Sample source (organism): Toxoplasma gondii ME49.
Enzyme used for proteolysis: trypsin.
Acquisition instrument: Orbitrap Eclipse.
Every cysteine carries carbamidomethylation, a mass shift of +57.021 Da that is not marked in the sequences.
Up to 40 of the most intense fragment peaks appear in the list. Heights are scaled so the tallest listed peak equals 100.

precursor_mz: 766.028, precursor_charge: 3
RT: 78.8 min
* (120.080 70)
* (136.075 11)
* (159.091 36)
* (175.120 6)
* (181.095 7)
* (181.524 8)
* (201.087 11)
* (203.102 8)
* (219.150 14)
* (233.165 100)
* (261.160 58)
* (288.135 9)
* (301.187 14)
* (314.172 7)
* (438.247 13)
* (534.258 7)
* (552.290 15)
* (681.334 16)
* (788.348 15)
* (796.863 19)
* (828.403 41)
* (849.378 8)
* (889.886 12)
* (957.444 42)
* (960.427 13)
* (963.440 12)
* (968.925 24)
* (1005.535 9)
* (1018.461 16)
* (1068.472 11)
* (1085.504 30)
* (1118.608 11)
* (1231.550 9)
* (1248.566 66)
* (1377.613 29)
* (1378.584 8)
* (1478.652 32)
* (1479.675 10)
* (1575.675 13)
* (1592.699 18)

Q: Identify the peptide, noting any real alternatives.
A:
  IFVGTWNTEYQEFENHGPK, 99%

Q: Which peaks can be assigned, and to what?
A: {"233.165": "a2", "120.080": "imm F", "1248.566": "y10", "261.160": "b2", "957.444": "y8", "828.403": "y7", "159.091": "imm W", "1478.652": "y12", "1085.504": "y9", "1377.613": "y11", "968.925": "y16²⁺", "796.863": "y13²⁺", "1592.699": "y13", "681.334": "y6", "1018.461": "y17²⁺", "788.348": "y13-NH3²⁺", "552.290": "y5", "301.187": "y3", "438.247": "y4", "960.427": "y16-NH3²⁺", "1575.675": "y13-NH3", "889.886": "y14²⁺", "1068.472": "y9-NH3", "136.075": "imm Y", "288.135": "TW internal", "1231.550": "y10-NH3"}